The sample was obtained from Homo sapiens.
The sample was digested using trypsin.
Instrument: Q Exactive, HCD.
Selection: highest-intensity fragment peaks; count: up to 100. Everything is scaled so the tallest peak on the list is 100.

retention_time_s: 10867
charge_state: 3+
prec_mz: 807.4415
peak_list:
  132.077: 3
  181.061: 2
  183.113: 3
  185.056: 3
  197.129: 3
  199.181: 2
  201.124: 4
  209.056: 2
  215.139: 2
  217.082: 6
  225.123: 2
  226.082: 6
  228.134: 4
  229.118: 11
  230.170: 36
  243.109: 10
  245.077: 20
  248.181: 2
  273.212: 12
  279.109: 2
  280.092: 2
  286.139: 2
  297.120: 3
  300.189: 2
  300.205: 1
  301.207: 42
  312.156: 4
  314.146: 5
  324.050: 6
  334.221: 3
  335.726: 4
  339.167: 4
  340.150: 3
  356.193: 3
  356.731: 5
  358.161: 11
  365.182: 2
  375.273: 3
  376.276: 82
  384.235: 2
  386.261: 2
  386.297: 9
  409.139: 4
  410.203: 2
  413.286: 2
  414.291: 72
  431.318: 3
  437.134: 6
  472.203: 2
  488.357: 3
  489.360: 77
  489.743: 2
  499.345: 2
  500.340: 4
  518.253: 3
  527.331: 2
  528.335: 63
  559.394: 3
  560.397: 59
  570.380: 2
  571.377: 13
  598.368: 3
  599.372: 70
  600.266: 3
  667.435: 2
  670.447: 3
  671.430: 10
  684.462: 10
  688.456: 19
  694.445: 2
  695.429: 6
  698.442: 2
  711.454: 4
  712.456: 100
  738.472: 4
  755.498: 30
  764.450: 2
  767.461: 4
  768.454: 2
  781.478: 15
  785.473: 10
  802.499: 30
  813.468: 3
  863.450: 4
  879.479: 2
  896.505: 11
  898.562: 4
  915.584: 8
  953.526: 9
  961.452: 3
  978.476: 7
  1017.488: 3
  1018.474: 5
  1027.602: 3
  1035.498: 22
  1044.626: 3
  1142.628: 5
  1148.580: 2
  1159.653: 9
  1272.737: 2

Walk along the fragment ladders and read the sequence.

Since the precursor at m/z 807.4415 has charge 3+, its neutral mass is 2419.303 Da.

Here is the y series, read from the C-terminus and starting from water plus a proton (19.018):
y1 376.276: +357.258 = K(+229.16)
y2 489.360: +113.084 = L/I
y3 560.397: +71.037 = A
y4 688.456: +128.059 = Q
y5 802.499: +114.043 = N
y6 915.584: +113.085 = L/I
y7 1044.626: +129.042 = E
y8 1159.653: +115.027 = D
y9 1272.737: +113.084 = L/I
From the last y ion to the intact peptide (MH+): 1147.57 = residues not identified by this step

b ladder, starting at 1.007 for a proton, read from the N-terminus:
b1 301.207: +300.200 = A with the terminal +229.16
b2 414.291: +113.084 = L/I
b3 528.335: +114.044 = N
b4 599.372: +71.037 = A
b5 712.456: +113.084 = L/I
b6 863.450: +150.994 = C(+47.98)
b7 978.476: +115.026 = D
b8 1035.498: +57.022 = G
b9 1148.580: +113.082 = L/I

The assignment is [+229.1629]-ALNALC[+47.9847]DGLIDELNQALK[+229.1629], and calculation gives its mass as 2419.303 Da. The steps do not tell L from I, so the letters chosen there are not shown by the ladders.

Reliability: 90%
Peak assignments: 712.456 [b5] | 376.276 [y1] | 489.360 [y2] | 414.291 [b2] | 599.372 [b4] | 528.335 [b3] | 560.397 [y3] | 301.207 [b1] | 230.170 [tag ion] | 802.499 [y5] | 1035.498 [b8] | 245.077 [int. DE] | 688.456 [y4] | 571.377 [a4] | 273.212 [a1] | 229.118 [int. ID] | 358.161 [int. IDE] | 785.473 [y5-NH3] | 243.109 [int. NQ] | 671.430 [y4-NH3] | 684.462 [a5] | 1159.653 [y8] | 386.297 [a2] | 915.584 [y6] | 978.476 [b7] | 324.050 [int. C[+47.9847]DG] | 695.429 [b5-NH3] | 437.134 [int. LC[+47.9847]DG] | 217.082 [int. DE-CO] | 1018.474 [b8-NH3] | 314.146 [int. NQA] | 1142.628 [y8-NH3] | 500.340 [a3] | 228.134 [int. LN] | 863.450 [b6] | 201.124 [int. ID-CO] | 898.562 [y6-NH3] | 356.193 [int. LNQ] | 1027.602 [y7-NH3] | 670.447 [y4-H2O] | 1044.626 [y7] | 340.150 [int. IDE-H2O] | 961.452 [b7-NH3] | 1017.488 [b8-H2O] | 472.203 [int. DELN] | 286.139 [int. DGL] | 1272.737 [y9] | 1148.580 [b9] | 694.445 [b5-H2O]